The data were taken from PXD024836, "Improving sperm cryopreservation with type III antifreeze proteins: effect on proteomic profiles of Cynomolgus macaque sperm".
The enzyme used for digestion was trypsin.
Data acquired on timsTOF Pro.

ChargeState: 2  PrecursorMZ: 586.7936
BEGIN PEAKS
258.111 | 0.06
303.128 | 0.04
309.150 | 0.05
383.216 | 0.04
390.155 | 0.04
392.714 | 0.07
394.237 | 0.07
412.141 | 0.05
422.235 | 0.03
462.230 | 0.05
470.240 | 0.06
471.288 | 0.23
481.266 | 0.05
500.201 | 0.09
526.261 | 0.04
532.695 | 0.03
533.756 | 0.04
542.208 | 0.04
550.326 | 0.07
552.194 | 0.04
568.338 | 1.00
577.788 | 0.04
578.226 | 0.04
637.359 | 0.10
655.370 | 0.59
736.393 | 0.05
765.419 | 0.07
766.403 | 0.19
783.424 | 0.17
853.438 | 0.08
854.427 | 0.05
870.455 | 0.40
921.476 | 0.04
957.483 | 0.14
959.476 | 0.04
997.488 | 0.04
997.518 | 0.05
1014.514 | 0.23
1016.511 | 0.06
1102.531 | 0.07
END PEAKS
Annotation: {"471.29": "y4", "568.34": "y5", "655.37": "y6", "783.42": "y7", "870.46": "y8", "957.48": "y9", "1014.51": "y10", "303.13": "b4", "390.16": "b5", "637.36": "y6-18", "765.42": "y7-18", "766.40": "y7-17", "383.22": "y7-18^2", "853.44": "y8-17", "470.24": "y9-18^2", "997.49": "y10-17", "500.20": "b6-18", "577.79": "precursor-18^2", "309.15": "int. PPN", "422.24": "int. PPNL"}
Possible identities: {"ASGSSQSPPNLK": "confident, 99%"}
Elemental formula: C48H81N15O19
Theoretical neutral mass: 1171.5833 Da
Error: -9.1 ppm
Explained intensity: 78%
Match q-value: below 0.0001
Neutral mass: 1171.573 Da
Order not fixed by the main ion series: A1-S2, P9-K12